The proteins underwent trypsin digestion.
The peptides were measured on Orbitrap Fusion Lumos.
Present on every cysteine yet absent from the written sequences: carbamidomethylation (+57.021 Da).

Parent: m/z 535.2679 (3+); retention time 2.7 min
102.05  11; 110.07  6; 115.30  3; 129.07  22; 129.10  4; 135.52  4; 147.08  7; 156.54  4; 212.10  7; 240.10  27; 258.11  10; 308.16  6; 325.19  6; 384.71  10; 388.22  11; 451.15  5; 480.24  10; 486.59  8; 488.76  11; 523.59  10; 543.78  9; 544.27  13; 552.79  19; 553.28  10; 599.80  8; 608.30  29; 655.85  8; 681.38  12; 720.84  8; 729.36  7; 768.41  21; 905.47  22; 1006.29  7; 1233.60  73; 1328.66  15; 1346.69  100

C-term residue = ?
Residue: lysine (K).

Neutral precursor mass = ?
The m/z less the proton mass (1.00728), all multiplied by 3, is 1602.782 Da.

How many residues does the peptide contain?
14 residues long.

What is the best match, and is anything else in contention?
EQLEQAHSHRPSGK (almost certain)

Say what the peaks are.
  388.22 y(4)
  681.38 y(6) +HR
  768.41 y(7) +S
  384.71 y(7)^2+
  905.47 y(8) +H
  488.76 y(9)^2+ +A
  552.79 y(10)^2+ +Q
  1233.60 y(11) +E
  1346.69 y(12) +L
  258.11 b(2) +EQ
  729.36 b(13)^2+
  129.10 y(1)-18
  480.24 y(9)-17^2+
  543.78 y(10)-18^2+
  544.27 y(10)-17^2+
  608.30 y(11)-18^2+
  1328.66 y(12)-18
  240.10 b(2)-18
  599.80 b(10)-18^2+
  720.84 b(13)-17^2+
  102.05 a(1)
  110.07 imm. H

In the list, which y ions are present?
y4, y6, y7, y8, y9, y10, y11 and y12.

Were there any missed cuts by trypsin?
No, none.

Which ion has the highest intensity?
Identity of m/z 1346.69: y(12) - the last 12 residues (LEQAHSHRPSGK), charge 1+.